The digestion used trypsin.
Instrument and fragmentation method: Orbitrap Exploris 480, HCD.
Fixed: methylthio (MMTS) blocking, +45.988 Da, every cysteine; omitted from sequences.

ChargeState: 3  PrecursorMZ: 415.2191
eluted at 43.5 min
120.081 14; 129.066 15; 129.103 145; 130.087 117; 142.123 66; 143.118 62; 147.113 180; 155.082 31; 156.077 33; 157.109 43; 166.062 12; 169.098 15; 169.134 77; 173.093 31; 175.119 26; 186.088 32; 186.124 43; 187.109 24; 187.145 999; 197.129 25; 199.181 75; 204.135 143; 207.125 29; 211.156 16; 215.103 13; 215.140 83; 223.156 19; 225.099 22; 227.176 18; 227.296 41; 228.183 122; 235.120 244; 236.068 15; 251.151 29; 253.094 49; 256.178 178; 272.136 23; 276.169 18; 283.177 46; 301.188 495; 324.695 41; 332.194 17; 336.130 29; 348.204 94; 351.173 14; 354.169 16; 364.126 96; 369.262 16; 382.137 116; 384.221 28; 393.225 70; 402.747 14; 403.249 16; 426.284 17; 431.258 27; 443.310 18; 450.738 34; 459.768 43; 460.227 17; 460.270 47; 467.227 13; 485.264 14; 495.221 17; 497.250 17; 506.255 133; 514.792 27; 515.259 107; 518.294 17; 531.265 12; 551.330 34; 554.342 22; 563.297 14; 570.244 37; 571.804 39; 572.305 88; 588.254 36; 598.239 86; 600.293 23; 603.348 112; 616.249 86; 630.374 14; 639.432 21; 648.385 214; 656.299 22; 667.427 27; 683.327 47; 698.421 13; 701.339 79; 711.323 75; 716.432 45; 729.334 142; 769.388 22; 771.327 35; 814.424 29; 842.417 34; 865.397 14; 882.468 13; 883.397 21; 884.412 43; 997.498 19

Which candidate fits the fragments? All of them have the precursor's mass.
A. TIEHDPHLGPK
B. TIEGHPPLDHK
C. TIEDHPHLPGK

C; TIEDHPHLPGK. Totals of matched b and y ions: 10 for A, 5 for B and 12 for C.

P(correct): 99%
Peak identities: y(1)-H2O 129.103, y(1)-NH3 130.087, y(1) 147.113, int. PG 155.082, y(2)-H2O 186.124, y(2)-NH3 187.109, a(2) 187.145, b(2)-H2O 197.129, y(2) 204.135, int. HP-CO 207.125, b(2) 215.140, int. HL-CO 223.156, int. DH-CO 225.099, int. HP 235.120, int. HL 251.151, int. DH 253.094, y(5)^2 276.169, y(3)-H2O 283.177, y(3) 301.188, y(6)^2 324.695, int. PHL 348.204, int. EDH-H2O 364.126, int. EDH 382.137, y(7)^2 393.225, y(8)^2 450.738, int. HPHL 485.264, int. IEDH 495.221, y(9)-H2O^2 506.255, y(9)^2 515.259, y(5) 551.330, y(10)^2 571.804, y(6) 648.385, y(8)-H2O 882.468